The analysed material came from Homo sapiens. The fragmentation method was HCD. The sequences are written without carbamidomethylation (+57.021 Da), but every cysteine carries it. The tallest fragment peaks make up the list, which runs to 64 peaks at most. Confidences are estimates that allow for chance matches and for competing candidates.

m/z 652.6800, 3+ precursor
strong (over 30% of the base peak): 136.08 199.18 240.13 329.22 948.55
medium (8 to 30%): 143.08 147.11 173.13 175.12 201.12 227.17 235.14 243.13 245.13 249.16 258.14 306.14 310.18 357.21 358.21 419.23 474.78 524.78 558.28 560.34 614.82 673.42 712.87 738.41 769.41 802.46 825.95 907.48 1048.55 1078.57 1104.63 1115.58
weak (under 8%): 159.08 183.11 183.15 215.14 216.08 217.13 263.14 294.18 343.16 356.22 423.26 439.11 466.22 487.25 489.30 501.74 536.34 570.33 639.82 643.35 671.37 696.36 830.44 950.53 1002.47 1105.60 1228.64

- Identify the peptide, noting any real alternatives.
  (carb)-VYLLYRPGHYDILYK
Conf.: good

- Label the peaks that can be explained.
  147.11: y1
310.18: y2
423.26: y3
536.34: y4
712.87: y11(2+)
769.41: y12(2+)
825.95: y13(2+)
907.48: y14(2+)
143.08: b1
306.14: b2
419.23: b3
199.18: internal-LL-CO
227.17: internal-LL
136.08: immonium Y

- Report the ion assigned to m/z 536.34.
  The ion y4 accounts for m/z 536.34: the last 4 residues (ILYK), charge 1+.